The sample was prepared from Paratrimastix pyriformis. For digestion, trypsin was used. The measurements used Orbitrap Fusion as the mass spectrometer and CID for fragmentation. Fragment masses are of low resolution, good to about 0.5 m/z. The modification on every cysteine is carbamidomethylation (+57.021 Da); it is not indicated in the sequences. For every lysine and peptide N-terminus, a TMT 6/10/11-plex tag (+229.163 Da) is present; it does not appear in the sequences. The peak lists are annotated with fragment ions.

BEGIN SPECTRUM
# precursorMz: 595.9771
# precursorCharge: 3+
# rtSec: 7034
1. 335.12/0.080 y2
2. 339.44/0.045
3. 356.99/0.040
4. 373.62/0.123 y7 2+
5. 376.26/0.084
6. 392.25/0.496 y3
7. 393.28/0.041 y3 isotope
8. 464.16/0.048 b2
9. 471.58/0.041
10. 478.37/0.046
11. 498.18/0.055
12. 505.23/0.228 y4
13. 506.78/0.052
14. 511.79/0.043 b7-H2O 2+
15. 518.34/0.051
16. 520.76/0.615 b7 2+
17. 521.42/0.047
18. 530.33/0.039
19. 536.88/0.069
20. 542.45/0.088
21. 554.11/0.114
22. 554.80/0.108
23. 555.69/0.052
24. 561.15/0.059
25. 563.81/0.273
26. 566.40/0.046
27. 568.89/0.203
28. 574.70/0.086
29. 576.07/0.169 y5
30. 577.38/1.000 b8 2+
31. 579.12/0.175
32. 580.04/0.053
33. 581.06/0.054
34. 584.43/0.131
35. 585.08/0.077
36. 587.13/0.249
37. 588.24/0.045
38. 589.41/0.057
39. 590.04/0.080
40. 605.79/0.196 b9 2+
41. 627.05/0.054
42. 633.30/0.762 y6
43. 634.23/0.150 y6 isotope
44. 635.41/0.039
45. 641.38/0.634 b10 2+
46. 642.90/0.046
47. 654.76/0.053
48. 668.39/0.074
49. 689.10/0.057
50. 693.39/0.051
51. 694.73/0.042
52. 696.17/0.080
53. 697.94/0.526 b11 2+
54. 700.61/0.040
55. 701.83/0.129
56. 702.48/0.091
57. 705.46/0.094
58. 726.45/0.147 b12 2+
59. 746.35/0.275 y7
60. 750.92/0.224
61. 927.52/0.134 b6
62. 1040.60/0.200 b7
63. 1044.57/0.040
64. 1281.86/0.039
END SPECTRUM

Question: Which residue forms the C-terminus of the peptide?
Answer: R = arginine.

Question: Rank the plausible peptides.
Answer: AYYADNLIGAIGCR, 99%

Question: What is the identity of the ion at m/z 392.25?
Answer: That's y3 at m/z 392.25, in other words the last 3 residues (GCR), charge 1+.

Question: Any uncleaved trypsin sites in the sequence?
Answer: None were missed.

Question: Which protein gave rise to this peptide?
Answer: Acetyltransferase (PAPYR_2713, A0ABQ8URC8), residues 73 to 86.